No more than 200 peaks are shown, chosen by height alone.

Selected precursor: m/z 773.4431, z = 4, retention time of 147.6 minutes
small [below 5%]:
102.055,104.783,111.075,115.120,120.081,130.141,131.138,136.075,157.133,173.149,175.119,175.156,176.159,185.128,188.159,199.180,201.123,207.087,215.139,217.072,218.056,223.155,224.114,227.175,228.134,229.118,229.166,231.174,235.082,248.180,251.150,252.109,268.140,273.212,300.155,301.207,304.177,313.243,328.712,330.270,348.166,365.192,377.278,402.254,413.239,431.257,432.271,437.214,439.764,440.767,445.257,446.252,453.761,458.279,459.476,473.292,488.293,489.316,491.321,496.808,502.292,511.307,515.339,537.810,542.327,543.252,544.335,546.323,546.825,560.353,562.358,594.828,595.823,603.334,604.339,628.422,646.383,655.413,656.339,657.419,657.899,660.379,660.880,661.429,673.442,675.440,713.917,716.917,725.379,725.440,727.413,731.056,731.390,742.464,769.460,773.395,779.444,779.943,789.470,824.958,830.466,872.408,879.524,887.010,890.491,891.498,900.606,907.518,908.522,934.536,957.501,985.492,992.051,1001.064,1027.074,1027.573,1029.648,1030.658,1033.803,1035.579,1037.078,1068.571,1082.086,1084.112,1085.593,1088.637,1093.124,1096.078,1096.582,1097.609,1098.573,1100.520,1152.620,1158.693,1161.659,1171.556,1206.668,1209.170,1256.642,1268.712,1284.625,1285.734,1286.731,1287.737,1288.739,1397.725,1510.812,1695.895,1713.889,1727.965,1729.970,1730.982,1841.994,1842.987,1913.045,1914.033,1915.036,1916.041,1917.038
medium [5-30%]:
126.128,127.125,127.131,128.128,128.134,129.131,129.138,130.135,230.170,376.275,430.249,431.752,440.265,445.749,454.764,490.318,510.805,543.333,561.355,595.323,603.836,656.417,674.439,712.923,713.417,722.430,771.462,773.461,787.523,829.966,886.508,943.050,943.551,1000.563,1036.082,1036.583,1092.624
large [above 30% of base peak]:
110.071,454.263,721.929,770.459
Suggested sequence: [TMT6plex]-AEIINHLADLLTDQREEILLANK[TMT6plex]
Confidence: 0.99
PTMs: a TMT 6/10/11-plex tag on the N-terminus and a TMT 6/10/11-plex tag on K23
Molecular formula: C131[13C]8H234N34[15N]2O42
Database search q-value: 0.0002
Source protein: Delta-1-pyrroline-5-carboxylate synthase (Aldh18a1, Q9Z110)
Position in protein: 386-408
Protein's organism: Mus musculus
Neutral mass: 3089.743 Da
Labelled peaks: 110.071 is H immonium | 770.459 is b5+ | 454.263 is b6++ | 721.929 is y10++ | 1036.082 is y16++ | 603.836 is b9++ | 130.135 is tag reporter | 230.170 is cleaved tag | 656.417 is b4+ | 543.333 is b3+ | 129.138 is tag reporter | 561.355 is y3+ | 943.050 is y14++ | 129.131 is tag reporter | 430.249 is b2+ | 128.128 is tag reporter | 128.134 is tag reporter | 1036.583 is y16++ iso1 | 127.125 is tag reporter | 490.318 is y2+ | 1000.563 is y15++ | 674.439 is y4+ | 376.275 is y1+ | 127.131 is tag reporter | 126.128 is tag reporter | 771.462 is b5+ iso1 | 1092.624 is y17++ | 722.430 is y10++ iso1 | 510.805 is b7++ | 454.764 is b6++ iso1 | 886.508 is y13++ | 445.749 is b6-NH3++ | 712.923 is y10-H2O++ | 943.551 is y14++ iso1 | 787.523 is y5+ | 595.323 is b9-NH3++ | 829.966 is y12++ | 604.339 is b9++ iso1 | 742.464 is a5+ | 907.518 is b6+ | 224.114 is internal-NH-CO | 1001.064 is y15++ iso1 | 130.141 is tag reporter | 131.138 is tag reporter | 1093.124 is y17++ iso1 | 300.155 is internal-LAD | 546.323 is b8++ | 890.491 is b6-NH3+ | 660.379 is b10++ | 900.606 is y6+ | 251.150 is internal-HL | 515.339 is a3+ | 657.419 is b4+ iso1 | 223.155 is internal-HL-CO | 252.109 is internal-NH | 1096.078 is b17++ | 887.010 is y13++ iso1 | 301.207 is b1+ | 1029.648 is y7+ | 544.335 is b3+ iso1 | 1158.693 is y8+ | 731.056 is b17+++ | 502.292 is b7-NH3++ | 830.466 is y12++ iso1 | 1916.041 is b15-NH3+ | 779.444 is y11++ | 228.134 is internal-IN | 111.075 is H immonium iso1 | 1027.573 is y16-H2O++ iso1 | 511.307 is b7++ iso1 | 445.257 is b6-H2O++ | 543.252 is internal-QREE | 1096.582 is b17++ iso1 | 628.422 is a4+ | 731.390 is b17+++ iso1 | 402.254 is a2+ | 437.214 is internal-HLAD | 1027.074 is y16-H2O++ | 1917.038 is b15-NH3+ iso1 | 199.180 is internal-II-CO | 473.292 is y2-NH3+ | 675.440 is y4+ iso1 | 562.358 is y3+ iso1 | 227.175 is internal-II | 879.524 is a6+ | 1152.620 is b18++ | 992.051 is y15-NH3++ | 824.958 is b13++ | 185.128 is internal-LA | 446.252 is b6-NH3++ iso1 | 716.917 is b11++ | 157.133 is internal-LA-CO | 537.810 is b8-NH3++ | 365.192 is internal-INH | 595.823 is b9-NH3++ iso1 | 273.212 is a1+ | 201.123 is internal-DL-CO | 660.880 is b10++ iso1 | 546.825 is b8++ iso1 | 102.055 is E immonium | 908.522 is b6+ iso1 | 377.278 is y1+ iso1 | 657.899 is y9++ | 1030.658 is y7+ iso1 | 891.498 is b6-NH3+ iso1 | 1209.170 is b19++ | 215.139 is internal-LT | 413.239 is internal-LADL | 231.174 is cleaved tag iso1 | 1206.668 is b9+ | 229.118 is internal-DL | 1037.078 is y16++ iso2 | 1084.112 is y17-NH3++ | 934.536 is y14-NH3++ | 491.321 is y2+ iso1 | 779.943 is y11++ iso1 | 594.828 is b9-H2O++

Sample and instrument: The sample was prepared from Mus musculus. Proteolytic enzyme: trypsin. Fragmentation: HCD; instrument: Q Exactive.